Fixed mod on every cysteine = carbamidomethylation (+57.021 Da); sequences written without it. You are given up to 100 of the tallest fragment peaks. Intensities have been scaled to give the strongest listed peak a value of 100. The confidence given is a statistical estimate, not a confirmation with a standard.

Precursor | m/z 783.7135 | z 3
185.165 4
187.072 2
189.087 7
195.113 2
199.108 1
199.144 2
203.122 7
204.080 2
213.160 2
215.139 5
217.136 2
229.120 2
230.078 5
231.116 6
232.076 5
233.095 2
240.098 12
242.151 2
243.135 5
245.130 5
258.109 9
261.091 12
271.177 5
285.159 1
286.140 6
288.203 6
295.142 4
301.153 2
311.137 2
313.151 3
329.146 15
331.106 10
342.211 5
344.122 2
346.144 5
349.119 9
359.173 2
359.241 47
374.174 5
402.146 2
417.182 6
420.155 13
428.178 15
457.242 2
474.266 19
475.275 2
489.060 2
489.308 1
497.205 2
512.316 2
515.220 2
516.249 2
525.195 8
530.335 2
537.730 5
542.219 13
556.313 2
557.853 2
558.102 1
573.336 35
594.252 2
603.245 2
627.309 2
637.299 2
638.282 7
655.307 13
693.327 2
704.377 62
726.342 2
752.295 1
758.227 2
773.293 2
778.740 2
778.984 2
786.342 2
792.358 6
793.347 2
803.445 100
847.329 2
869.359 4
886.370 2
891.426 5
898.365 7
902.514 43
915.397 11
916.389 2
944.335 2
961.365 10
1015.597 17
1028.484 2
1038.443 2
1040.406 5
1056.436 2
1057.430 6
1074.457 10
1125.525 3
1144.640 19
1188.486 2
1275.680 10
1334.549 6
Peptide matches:
  STCAPTNDNLMELVVMVDALR	0.99
Precursor error: +0.5 ppm
Cleavages seen: 15 of 20
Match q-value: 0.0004
Order not fixed by the main ion series: S1-T2, P5-D8, L20-R21
Ion assignments: {"y7": 803.445, "y6": 704.377, "y3": 359.241, "y8": 902.514, "y5": 573.336, "y4": 474.266, "y10": 1144.640, "y9": 1015.597, "int PTND": 428.178, "b4": 420.155, "int PTNDNL": 655.307, "int PTNDN": 542.219, "int ME": 261.091, "b3-18": 331.106, "b9": 961.365, "b10": 1074.457, "y11": 1275.680, "b3": 349.119, "int VM-28": 203.122, "b2": 189.087, "int MVDA": 417.182, "int VDA": 286.140, "int VM": 231.116, "y2": 288.203, "b10-17": 1057.430, "int EL": 243.135, "int ND": 230.078, "int MVD": 346.144, "int CA": 232.076, "int EL-28": 215.139, "y2-17": 271.177, "int LM": 245.130, "y3-17": 342.211, "int LME": 374.174, "int PTN-18": 295.142, "int LV-28": 185.165, "int PTN": 313.151, "y4-17": 457.242, "b10-18": 1056.436, "b4-18": 402.146, "int LM-28": 217.136, "y5-17": 556.313, "int LV": 213.160, "b8": 847.329, "int CA-28": 204.080, "int ME-28": 233.095, "b9-17": 944.335, "int VV": 199.144, "int NDN": 344.122, "int DA": 187.072, "int NLM": 359.173, "int PT": 199.108}

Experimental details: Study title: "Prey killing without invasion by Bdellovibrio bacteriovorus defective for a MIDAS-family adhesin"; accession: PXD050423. Conditions of this sample: organism: Escherichia coli prey with Bdellovibrio bacteriovorus predator; strain: B. bacteriovorus HD100 Δbd0875 on E. coli S17-1; material: empty bdelloplasts enriched by Percoll gradient; genotype: predator deletion of bd0875 (MIDAS adhesin). Digestion enzyme: trypsin. Precursors were fragmented using HCD; instrument: Q Exactive.